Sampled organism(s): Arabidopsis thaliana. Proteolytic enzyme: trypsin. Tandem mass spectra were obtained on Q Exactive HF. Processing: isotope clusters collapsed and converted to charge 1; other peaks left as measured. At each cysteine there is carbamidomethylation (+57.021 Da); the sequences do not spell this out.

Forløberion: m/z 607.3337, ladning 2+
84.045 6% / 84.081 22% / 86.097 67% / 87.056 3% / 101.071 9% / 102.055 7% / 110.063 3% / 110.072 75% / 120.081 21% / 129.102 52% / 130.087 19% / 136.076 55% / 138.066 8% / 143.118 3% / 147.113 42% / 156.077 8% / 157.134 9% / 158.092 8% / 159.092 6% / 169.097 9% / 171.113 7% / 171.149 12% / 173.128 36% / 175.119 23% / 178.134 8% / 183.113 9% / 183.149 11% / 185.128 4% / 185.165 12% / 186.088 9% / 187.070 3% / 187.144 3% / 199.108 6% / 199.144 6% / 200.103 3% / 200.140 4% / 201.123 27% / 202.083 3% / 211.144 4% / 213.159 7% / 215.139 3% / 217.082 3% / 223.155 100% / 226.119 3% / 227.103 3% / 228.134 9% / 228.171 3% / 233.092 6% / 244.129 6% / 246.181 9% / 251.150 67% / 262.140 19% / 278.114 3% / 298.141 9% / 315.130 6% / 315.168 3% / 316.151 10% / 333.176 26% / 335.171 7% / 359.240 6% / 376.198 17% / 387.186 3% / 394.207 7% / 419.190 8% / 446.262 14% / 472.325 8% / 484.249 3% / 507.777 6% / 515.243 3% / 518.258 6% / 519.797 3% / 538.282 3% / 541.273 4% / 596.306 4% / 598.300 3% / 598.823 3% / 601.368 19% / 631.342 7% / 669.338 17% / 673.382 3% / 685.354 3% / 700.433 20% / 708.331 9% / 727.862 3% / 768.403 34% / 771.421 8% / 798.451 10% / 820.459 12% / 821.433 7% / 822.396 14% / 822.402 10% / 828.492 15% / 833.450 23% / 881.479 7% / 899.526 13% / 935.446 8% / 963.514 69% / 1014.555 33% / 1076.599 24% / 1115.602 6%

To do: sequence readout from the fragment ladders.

Precursor m/z = 607.3337, charge = 2+, neutral mass = 1212.653 Da.

y ladder, starting at 19.018 for water plus a proton, read from the C-terminus:
y1 147.113: +128.095 = K
y2 262.140: +115.027 = D
y3 333.176: +71.036 = A
y4 446.262: +113.086 = L/I
y6 673.382: +227.120 = a mass that would fit A + R, or L/I + N, or Q + V
y7 820.459: +147.077 = F
y8 963.514: +143.055 = E(+14.02)
y9 1076.599: +113.085 = L/I
Last y -> MH+ (whole peptide): 137.06 = H

Take a proton (1.007) as the start and read the b series from the N-terminus:
b2 251.150: +250.143 = a mass that would fit H + L/I
b3 394.207: +143.057 = E(+14.02)
b4 541.273: +147.066 = F
b5 669.338: +128.065 = Q
b6 768.403: +99.065 = V
b7 881.479: +113.076 = L/I
Remaining mass between the last b ion and MH+ - H2O: 314.17 = a mass that would fit K + W

Assigned peptide HIE(+14.02)FQVLADK, theoretical mass 1212.650 Da. These steps cannot tell L from I.

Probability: 0.90
Peak identities: 84.05 [Q-NH3 immonium]; 84.08 [K-NH3 immonium]; 86.10 [L/I immonium]; 101.07 [Q immonium]; 110.07 [H immonium]; 120.08 [F immonium]; 129.10 [y1-H2O]; 130.09 [y1-NH3]; 147.11 [y1]; 157.13 [internal LA-CO]; 185.13 [internal LA]; 185.17 [internal VL-CO]; 187.07 [internal AD]; 200.14 [internal QV-CO]; 213.16 [internal VL]; 223.16 [a2]; 228.13 [internal QV]; 244.13 [y2-H2O]; 251.15 [b2]; 262.14 [y2]; 315.17 [y3-H2O]; 316.15 [y3-NH3]; 333.18 [y3]; 335.17 [b5²⁺]; 376.20 [b3-H2O]; 394.21 [b3]; 419.19 [internal E(+14.02)FQ]; 446.26 [y4]; 518.26 [internal E(+14.02)FQV]; 541.27 [b4]; 598.82 [p-NH3²⁺]; 669.34 [b5]; 673.38 [y6]; 768.40 [b6]; 820.46 [y7]; 881.48 [b7]; 963.51 [y8]; 1076.60 [y9]